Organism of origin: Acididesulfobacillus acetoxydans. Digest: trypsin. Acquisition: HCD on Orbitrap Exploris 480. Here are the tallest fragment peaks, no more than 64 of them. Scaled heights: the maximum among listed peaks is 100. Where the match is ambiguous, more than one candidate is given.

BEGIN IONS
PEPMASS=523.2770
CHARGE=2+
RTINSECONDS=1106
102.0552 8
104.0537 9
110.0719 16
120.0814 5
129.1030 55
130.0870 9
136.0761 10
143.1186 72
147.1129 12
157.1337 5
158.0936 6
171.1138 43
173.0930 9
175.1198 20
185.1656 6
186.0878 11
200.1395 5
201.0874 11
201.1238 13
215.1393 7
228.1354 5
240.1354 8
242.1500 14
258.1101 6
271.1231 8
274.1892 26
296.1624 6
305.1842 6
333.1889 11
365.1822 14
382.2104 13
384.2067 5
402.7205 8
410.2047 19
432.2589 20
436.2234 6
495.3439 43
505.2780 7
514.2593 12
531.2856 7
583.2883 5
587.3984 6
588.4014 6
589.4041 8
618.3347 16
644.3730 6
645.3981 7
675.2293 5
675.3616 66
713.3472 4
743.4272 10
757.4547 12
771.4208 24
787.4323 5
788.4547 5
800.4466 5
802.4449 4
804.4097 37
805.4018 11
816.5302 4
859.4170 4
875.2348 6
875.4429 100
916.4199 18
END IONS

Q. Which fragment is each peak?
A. 175.1198 is y1 | 333.1889 is y3 | 432.2589 is y4 | 618.3347 is y5 | 675.3616 is y6 | 804.4097 is y7 | 875.4429 is y8 | 171.1138 is b2 | 242.1500 is b3 | 158.0936 is y1-NH3 | 410.2047 is b5-H2O | 143.1186 is a2 | 173.0930 is internal AE-CO | 201.0874 is internal AE | 258.1101 is internal AEG | 102.0552 is E immonium

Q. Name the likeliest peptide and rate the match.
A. AVAEGWVSAR
Assignment confidence: 99%

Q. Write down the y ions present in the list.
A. y1, y3, y4, y5, y6, y7 and y8.

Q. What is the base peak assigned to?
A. m/z 875.4429 is assigned as y8, that is, the last 8 residues (AEGWVSAR), charge 1+.